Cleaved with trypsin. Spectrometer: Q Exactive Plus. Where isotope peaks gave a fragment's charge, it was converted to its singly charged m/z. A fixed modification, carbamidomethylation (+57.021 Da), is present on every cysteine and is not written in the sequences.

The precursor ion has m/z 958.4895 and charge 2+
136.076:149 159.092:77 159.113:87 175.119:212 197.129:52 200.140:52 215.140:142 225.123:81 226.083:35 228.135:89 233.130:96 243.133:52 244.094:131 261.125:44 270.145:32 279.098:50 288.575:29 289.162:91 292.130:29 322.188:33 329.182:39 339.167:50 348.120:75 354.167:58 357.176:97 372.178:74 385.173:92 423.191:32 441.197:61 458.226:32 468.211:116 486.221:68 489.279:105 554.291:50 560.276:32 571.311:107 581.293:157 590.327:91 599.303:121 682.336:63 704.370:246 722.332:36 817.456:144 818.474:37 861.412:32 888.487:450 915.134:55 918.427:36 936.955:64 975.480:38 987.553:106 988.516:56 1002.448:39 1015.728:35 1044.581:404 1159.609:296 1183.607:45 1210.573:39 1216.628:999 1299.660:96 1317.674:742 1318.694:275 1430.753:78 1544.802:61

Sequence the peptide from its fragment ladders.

The neutral mass of the precursor (m/z 958.4895, 2+) is 1914.964 Da.

Take water plus a proton (19.018) as the start and read the y series from the C-terminus:
y1 175.119: +156.101 = R
y2 289.162: +114.043 = N
y4 489.279: +200.117 = perhaps L/I + S, or T + V (order unknown)
y5 590.327: +101.048 = T
y6 704.370: +114.043 = N
y7 817.456: +113.086 = L/I
y8 888.487: +71.031 = A
y9 987.553: +99.066 = V
y10 1044.581: +57.028 = G
y11 1159.609: +115.028 = tentatively D
y12 1216.628: +57.019 = G
y13 1317.674: +101.046 = T
y14 1430.753: +113.079 = L/I
y15 1544.802: +114.049 = N
MH+ exceeds the last y ion by 371.17, corresponding to a gap (residues unknown)

b ions read from the N-terminal end; the starting point is a proton (1.007):
b2 243.133: +242.126 = perhaps E + L/I, or K + N (order unknown)
b3 372.178: +129.045 = E
b4 486.221: +114.043 = N
b5 599.303: +113.082 = L/I

The steps fix {242.126}ENLTG{115.028}GVALNT{200.117}NR, where a mass stands for residues that they leave open. L = Leu or Ile.

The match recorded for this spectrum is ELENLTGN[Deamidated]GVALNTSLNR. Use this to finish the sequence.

Gap 242.126 -> EL (242.127)
Gap 115.028 -> N[Deamidated] (115.027)
Gap 200.117 -> SL (200.116)
Total: 1914.965 Da calculated, 1914.964 Da from the precursor.

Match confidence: very high, 99%
Annotated peaks: y1 175.119 | y2 289.162 | y4 489.279 | y5 590.327 | y6 704.370 | y7 817.456 | y8 888.487 | y9 987.553 | y10 1044.581 | y11 1159.609 | y12 1216.628 | y13 1317.674 | y14 1430.753 | y15 1544.802 | b2 243.133 | b3 372.178 | b4 486.221 | b5 599.303 | y13-H2O 1299.660 | b2-H2O 225.123 | b3-H2O 354.167 | b4-H2O 468.211 | b5-H2O 581.293 | b6-H2O 682.336 | a2 215.140 | a4 458.226 | a5 571.311 | int(NL-CO) 200.140 | int(EN-H2O) 226.083 | int(NL) 228.135 | int(EN) 244.094 | int(NLT) 329.182 | int(LEN-H2O) 339.167 | int(LEN) 357.176